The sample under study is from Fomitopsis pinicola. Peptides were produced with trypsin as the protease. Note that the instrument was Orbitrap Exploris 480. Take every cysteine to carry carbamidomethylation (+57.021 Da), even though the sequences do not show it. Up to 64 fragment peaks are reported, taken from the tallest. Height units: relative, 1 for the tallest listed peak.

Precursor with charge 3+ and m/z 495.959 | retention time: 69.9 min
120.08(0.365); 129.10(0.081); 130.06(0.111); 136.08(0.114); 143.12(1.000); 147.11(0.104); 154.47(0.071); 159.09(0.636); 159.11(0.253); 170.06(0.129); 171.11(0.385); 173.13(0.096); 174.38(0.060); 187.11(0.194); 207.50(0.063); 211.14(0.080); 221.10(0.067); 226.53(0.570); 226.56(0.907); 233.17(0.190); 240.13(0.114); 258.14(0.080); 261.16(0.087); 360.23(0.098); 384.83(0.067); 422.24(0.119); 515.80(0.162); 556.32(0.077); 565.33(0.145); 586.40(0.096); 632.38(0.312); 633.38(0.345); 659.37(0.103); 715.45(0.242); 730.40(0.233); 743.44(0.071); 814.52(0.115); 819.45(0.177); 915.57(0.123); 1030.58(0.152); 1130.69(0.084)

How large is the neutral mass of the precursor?
It is 1484.855 Da, since (m/z − 1.00728) × 3 gives that value.

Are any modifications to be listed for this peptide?
No, none.

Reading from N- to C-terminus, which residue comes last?
R, arginine.

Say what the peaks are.
360.23 (y3 +KGR) | 586.40 (y5 +IL) | 715.45 (y6 +E) | 814.52 (y7 +V) | 915.57 (y8 +T) | 1030.58 (y9 +D) | 515.80 (y9 2+) | 565.33 (y10 2+ +V) | 171.11 (b2 +GL) | 258.14 (b3 +S) | 556.32 (y10-H2O 2+) | 240.13 (b3-H2O) | 143.12 (a2) | 743.44 (p 2+)

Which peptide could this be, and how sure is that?
* GLSVVDTVEILKGR, probability 99%

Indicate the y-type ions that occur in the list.
y3, y5, y6, y7, y8, y9 and y10.